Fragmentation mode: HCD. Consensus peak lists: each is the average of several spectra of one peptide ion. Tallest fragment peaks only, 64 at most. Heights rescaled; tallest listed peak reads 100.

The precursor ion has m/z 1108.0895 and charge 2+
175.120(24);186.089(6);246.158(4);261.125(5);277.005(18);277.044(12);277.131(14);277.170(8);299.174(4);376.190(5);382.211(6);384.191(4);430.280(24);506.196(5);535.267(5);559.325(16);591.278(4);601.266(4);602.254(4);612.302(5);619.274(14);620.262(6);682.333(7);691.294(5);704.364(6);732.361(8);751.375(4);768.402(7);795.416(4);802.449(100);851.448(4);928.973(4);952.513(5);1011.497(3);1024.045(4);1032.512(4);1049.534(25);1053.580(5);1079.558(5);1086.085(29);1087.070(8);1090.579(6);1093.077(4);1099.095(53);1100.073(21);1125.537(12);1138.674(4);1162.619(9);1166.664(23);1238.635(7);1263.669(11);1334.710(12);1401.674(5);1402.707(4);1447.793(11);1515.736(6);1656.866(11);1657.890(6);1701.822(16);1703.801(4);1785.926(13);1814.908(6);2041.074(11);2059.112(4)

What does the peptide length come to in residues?
Peptide length = 20 residues.

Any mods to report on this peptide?
No modifications to list.

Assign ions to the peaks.
175.120: y1 +R | 246.158: y2 +A | 430.280: y4 +AI | 559.325: y5 +E | 1049.534: y9 | 1162.619: y10 +L | 1334.710: y12 +AT | 1447.793: y13 +L | 802.449: y14^2 +R | 1024.045: y18^2 | 384.191: b4 | 612.302: b6 +ID | 768.402: b7 +R | 952.513: b9 +LA | 1053.580: b10 +T | 1166.664: b11 +L | 1656.866: b15 | 1785.926: b16 +E | 928.973: b17^2 +A | 2041.074: b19 +IA | 1032.512: y9-NH3 | 751.375: b7-NH3 | 1138.674: a11 | 1099.095: precursor-H2O^2 | 620.262: int(PTYEE) | 691.294: int(PTYEEA) | 1657.890: b15 isotope

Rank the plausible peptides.
PASQIDRLATLPTYEEAIAR (almost certain)

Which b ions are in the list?
b4, b6, b7, b9, b10, b11, b15, b16, b17 and b19.